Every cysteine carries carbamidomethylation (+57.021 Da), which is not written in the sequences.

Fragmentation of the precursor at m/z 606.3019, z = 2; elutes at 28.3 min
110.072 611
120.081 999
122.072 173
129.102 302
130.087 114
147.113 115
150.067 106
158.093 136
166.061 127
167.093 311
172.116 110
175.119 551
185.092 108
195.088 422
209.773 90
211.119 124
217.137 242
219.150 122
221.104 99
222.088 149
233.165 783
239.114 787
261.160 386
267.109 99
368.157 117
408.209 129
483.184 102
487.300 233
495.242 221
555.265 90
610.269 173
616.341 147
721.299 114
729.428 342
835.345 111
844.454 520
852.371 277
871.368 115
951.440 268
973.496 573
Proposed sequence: LFVNQDSSSSK
Match probability: 0.99
Molecular formula: C51H82N14O20
Intensity explained: 38%
Backbone bonds with an ion: 6 of 10
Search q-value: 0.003
Observed mass: 1210.589 Da
Fragment annotation:
110.072 611 none
120.081 999 immonium F
122.072 173 none
129.102 302 y1-H2O
130.087 114 y1-NH3
147.113 115 y1
150.067 106 none
158.093 136 none
166.061 127 none
167.093 311 none
172.116 110 none
175.119 551 none
185.092 108 none
195.088 422 none
209.773 90 none
211.119 124 none
217.137 242 none
219.150 122 none
221.104 99 none
222.088 149 none
233.165 783 a2
239.114 787 none
261.160 386 b2
267.109 99 none
368.157 117 none
408.209 129 y4
483.184 102 none
487.300 233 none
495.242 221 y5
555.265 90 none
610.269 173 y6
616.341 147 none
721.299 114 y7-NH3
729.428 342 none
835.345 111 y8-NH3
844.454 520 none
852.371 277 y8
871.368 115 none
951.440 268 y9
973.496 573 none
Looks chimeric with: THEDIEAQIR, charge 2, m/z 606.30; its peaks: 175.119 (y1) | 239.114 (b2) | 368.157 (b3) | 483.184 (b4) | 487.300 (y4) | 616.341 (y5) | 729.428 (y6) | 844.454 (y7) | 973.496 (y8)

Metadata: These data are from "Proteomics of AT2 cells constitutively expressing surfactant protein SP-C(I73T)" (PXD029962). The material is from Mus musculus. The proteins underwent trypsin digestion. Precursors were fragmented using HCD; instrument: Q Exactive HF.